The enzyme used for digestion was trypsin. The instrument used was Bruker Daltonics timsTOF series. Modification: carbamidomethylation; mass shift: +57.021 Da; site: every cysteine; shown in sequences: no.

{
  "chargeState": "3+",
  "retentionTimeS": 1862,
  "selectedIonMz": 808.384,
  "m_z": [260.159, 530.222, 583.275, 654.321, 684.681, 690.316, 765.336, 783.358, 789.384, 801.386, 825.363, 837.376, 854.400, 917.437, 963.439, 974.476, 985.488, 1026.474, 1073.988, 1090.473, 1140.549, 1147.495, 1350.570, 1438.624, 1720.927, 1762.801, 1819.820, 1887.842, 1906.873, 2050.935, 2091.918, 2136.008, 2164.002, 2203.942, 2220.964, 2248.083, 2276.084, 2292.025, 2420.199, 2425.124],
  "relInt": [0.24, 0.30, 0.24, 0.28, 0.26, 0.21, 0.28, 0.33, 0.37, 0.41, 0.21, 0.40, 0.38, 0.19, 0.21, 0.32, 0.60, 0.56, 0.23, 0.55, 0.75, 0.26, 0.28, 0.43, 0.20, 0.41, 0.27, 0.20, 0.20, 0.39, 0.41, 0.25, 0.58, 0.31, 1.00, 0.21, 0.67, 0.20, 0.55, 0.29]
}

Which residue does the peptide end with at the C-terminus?
Leucine or isoleucine (L/I).

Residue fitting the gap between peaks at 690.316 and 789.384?
The two peaks differ by 99.068; this matches valine (V), residue mass 99.068.

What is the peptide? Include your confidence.
AKGM(ox)NTAVGDEGGYAPNLGSNAEAL
ID confidence: very likely, 90%

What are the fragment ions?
{"985.488": "y10", "690.316": "b7", "789.384": "b8", "1090.473": "b11", "1147.495": "b12", "1438.624": "b15", "825.363": "b17 2+", "1762.801": "b18", "1819.820": "b19", "1906.873": "b20", "2091.918": "b22", "2220.964": "b23", "2292.025": "b24", "1887.842": "y20-H2O", "1026.474": "b11-CH4SO", "1350.570": "b14-NH3", "2203.942": "b23-NH3"}

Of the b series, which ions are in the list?
b7, b8, b11, b12, b15, b17, b18, b19, b20, b22, b23 and b24.

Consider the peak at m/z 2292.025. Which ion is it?
At m/z 2292.025: b24, corresponding to the first 24 residues (AKGMNTAVGDEGGYAPNLGSNAEA), charge 1+.

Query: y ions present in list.
y10.